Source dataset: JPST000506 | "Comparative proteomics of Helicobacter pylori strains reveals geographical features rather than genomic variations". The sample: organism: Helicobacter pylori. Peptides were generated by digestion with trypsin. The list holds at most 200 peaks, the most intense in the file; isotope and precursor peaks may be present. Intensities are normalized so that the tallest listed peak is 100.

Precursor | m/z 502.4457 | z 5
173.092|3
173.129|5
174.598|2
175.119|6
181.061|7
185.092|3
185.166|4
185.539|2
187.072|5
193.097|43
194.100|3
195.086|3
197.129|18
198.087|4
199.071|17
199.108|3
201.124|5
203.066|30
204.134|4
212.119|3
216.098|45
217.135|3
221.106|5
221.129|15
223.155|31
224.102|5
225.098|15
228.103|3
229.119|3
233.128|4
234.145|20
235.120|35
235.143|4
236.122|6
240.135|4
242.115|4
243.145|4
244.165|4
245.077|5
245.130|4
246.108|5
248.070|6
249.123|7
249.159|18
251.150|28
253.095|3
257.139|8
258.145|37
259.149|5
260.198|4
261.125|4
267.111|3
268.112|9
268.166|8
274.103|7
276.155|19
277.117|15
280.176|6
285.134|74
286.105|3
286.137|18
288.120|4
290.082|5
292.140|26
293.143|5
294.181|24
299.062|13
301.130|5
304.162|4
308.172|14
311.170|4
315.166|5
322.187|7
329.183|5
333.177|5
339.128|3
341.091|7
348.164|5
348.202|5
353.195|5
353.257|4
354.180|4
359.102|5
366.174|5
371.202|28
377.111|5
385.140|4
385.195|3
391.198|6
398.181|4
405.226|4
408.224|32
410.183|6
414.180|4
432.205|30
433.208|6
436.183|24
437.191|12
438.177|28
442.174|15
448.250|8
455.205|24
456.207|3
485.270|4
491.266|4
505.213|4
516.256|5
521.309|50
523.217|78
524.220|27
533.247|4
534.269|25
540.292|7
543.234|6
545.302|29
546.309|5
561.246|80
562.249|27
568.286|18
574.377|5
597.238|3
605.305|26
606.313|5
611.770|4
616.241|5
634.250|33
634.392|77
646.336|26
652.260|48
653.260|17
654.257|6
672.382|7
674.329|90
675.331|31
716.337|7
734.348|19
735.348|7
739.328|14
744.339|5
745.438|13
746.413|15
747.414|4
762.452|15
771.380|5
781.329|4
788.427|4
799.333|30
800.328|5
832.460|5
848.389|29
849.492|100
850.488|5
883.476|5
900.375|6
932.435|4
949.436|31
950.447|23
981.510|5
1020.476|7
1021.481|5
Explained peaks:
a1: 193.097
a1 13C: 194.100
b3^2: 228.103
y2-H2O: 258.145
y2-H2O 13C: 259.149
int PVA: 268.166
y2: 276.155
int ALH: 322.187
b5^2: 333.177
int PHI: 348.202
int ESC[Carbamidomethyl]-H2O: 359.102
int HLD: 366.174
int ESC[Carbamidomethyl]: 377.111
y3: 436.183
y3 13C: 437.191
y7-NH3^2: 442.174
b3: 455.205
b3 13C: 456.207
y4-H2O: 505.213
y4: 523.217
y4 13C: 524.220
a4: 540.292
b4: 568.286
y5-H2O: 634.250
y5: 652.260
y5 13C: 653.260
y6: 799.333
y7: 900.375
Hits:
1) [Carbamidomethyl]-YPHIPVALHLDHGTTFESC[Carbamidomethyl]EK	0.35
Measured neutral mass: 2507.192 Da